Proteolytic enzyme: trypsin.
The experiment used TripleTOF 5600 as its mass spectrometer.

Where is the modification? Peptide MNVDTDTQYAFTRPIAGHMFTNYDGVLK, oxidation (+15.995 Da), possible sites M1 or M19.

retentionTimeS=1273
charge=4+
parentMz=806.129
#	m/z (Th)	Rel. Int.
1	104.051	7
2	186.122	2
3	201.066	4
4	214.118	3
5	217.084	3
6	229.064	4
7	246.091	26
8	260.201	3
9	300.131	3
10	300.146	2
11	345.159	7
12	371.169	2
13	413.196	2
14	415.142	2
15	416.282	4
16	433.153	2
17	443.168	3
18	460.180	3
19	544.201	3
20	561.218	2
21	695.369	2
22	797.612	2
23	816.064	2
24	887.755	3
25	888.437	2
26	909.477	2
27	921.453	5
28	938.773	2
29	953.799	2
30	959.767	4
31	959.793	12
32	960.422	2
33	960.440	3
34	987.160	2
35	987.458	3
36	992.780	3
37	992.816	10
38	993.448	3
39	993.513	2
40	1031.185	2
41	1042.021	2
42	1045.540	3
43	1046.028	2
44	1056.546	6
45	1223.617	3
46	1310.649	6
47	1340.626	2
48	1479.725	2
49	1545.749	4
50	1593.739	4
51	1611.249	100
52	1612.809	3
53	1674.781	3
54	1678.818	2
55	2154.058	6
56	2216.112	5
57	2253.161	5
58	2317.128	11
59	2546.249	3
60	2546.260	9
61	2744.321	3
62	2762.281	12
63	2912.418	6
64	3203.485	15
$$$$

b2 at 246.091, y25+++ at 959.793 and y24 at 2762.281 can be explained by M19 but not by M1. The site is M19: MNVDTDTQYAFTRPIAGHM[Oxidation]FTNYDGVLK.

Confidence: 99%
Interpreted peaks: 1611.25 is precursor++ | 246.09 is b2 | 959.79 is y25+++ | 2762.28 is y24 | 2317.13 is y20 | 992.82 is y26+++ | 104.05 is imm. M | 345.16 is b3 | 2154.06 is y19 | 2912.42 is y26-CH4SO | 1056.55 is y9 | 2253.16 is y20-CH4SO | 921.45 is y24+++ | 229.06 is b2-NH3 | 416.28 is y4 | 1545.75 is y27++ | 443.17 is b4-NH3 | 260.20 is y2 | 460.18 is b4 | 544.20 is b5-NH3 | 887.76 is y23+++ | 2546.25 is y22 | 2744.32 is y24-H2O | 1340.63 is y11 | 1042.02 is y18++ | 1678.82 is y15 | 909.48 is y8 | 433.15 is DTDT internal | 1479.73 is y26-H2O++ | 561.22 is b5